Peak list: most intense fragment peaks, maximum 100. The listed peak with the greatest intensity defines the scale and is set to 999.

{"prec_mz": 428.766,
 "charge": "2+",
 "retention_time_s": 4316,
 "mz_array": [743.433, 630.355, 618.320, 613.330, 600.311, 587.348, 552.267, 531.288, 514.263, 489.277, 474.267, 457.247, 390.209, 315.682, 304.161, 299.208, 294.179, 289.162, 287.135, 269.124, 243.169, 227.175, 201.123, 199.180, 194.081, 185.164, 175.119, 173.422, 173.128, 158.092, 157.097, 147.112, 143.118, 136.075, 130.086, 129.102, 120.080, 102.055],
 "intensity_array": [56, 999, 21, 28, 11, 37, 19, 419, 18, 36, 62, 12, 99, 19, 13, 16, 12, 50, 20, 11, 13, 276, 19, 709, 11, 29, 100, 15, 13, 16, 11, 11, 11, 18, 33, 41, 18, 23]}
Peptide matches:
* LIVGGLER (confidence 99%)
Matched intensity: 85% | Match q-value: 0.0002 | Precursor neutral mass: 855.517 Da | Stretches of unproven order: G5-L6
Annotation: 175.12 -> y1; 304.16 -> y2; 474.27 -> y4; 531.29 -> y5; 630.36 -> y6; 315.68 -> y6++; 743.43 -> y7; 227.18 -> b2; 158.09 -> y1-NH3; 287.14 -> y2-NH3; 514.26 -> y5-NH3; 613.33 -> y6-NH3; 199.18 -> a2; 129.10 -> int VG-CO; 157.10 -> int VG; 102.06 -> Imm-E

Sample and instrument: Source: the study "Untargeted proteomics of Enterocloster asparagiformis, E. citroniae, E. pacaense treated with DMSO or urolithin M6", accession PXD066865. The proteins had been digested by trypsin. Mass spectrometer used: Orbitrap Fusion.